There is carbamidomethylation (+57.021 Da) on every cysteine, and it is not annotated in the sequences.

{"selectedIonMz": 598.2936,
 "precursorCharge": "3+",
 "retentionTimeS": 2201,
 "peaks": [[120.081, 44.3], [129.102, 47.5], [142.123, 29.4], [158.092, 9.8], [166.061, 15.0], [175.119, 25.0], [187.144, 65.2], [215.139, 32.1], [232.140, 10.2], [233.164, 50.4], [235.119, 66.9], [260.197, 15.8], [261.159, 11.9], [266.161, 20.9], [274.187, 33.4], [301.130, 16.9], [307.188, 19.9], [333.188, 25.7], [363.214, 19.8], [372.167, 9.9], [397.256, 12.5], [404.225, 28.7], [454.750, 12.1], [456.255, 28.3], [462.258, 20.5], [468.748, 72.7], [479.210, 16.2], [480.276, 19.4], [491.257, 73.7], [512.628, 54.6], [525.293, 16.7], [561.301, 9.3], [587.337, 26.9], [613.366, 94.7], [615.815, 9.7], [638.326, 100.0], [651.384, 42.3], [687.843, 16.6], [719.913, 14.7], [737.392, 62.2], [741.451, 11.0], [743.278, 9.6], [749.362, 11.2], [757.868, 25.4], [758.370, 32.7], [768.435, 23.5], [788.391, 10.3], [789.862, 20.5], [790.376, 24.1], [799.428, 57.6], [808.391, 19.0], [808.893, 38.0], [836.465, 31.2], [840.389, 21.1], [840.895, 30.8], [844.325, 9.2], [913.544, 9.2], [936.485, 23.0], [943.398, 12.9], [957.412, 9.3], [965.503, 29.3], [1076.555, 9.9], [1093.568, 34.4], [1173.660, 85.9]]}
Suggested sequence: ITGM[Oxidation]SGHQEVVFSATGR
Confidence: 99%
Formula: C75H121N23O26S
Error: +0.9 ppm
Intensity explained: 42%
Backbone bonds with an ion: 14 of 16
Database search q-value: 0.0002
From protein: DNA topoisomerase 1 (topA, P9WG49)
Protein's organism: Mycobacterium tuberculosis
Measured neutral mass: 1791.859 Da
Residues the ladder does not order: G3-M4, S5-G6
Peak annotations:
Imm-F 120.081
y1-NH3 158.092
y1 175.119
a2 187.144
b2 215.139
y2 232.140
y3 333.188
y4 404.225
b9²⁺ 479.210
y5 491.257
y11²⁺ 615.815
y6 638.326
y13²⁺ 687.843
y7 737.392
y15-CH4SO²⁺ 757.868
y15-CH4SO²⁺ M+1 758.370
y15²⁺ 789.862
y15²⁺ M+1 790.376
y16-CH4SO²⁺ 808.391
y8 836.465
y16²⁺ 840.389
y16²⁺ M+1 840.895
b9 957.412
y9 965.503
y10 1093.568
Likely interfering peptide: RIADLTEHLK/2 at m/z 598.34, with y2 260.197, y3 397.256, b4 456.255, b7 799.428, b8 936.485

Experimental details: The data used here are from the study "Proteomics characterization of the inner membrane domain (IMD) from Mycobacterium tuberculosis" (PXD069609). Organism(s): Mycobacterium tuberculosis TBR27. Enzyme used for proteolysis: trypsin. Instrument = Q Exactive.